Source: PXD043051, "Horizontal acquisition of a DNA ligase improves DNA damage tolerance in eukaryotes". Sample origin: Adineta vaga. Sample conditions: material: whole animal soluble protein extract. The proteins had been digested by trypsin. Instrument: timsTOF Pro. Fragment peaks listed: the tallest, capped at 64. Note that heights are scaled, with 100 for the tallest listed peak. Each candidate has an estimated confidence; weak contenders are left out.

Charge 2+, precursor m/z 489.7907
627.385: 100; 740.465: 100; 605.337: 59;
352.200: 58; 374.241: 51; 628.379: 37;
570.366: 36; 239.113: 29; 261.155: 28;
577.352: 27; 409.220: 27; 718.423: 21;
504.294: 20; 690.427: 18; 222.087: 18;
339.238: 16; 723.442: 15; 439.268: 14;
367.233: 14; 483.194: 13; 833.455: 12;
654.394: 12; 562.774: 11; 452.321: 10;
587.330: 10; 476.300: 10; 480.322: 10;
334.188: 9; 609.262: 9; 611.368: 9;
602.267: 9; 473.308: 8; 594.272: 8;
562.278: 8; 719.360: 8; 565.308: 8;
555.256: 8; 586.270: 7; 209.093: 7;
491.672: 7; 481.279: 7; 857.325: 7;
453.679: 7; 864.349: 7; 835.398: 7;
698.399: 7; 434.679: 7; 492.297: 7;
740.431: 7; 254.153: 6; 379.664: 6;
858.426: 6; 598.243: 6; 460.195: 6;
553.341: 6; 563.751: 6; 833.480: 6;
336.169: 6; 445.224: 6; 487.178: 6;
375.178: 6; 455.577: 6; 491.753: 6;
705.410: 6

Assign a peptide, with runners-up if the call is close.
THLGPVINK
Reliability: 99%

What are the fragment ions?
b2 239.113
y2 261.155
b3-H2O 334.188
b3 352.200
int LGPV 367.233
y3 374.241
b4 409.220
y8++ 439.268
y4 473.308
prec-NH3++ 481.279
y5-NH3 553.341
y5 570.366
b6-H2O 587.330
b6 605.337
y6 627.385
a7 690.427
b7 718.423
y7-NH3 723.442
y7 740.465

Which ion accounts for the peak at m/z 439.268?
What appears at m/z 439.268 is y8++, namely the last 8 residues (HLGPVINK), charge 2+.

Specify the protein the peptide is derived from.
Succinate-semialdehyde dehydrogenase, mitochondrial (EDS130_LOCUS19427, A0A814NDU3, Adineta ricciae), residues 639 to 647; it is shared, with other genes numbering 1.

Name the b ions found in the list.
b2, b3, b4, b6 and b7.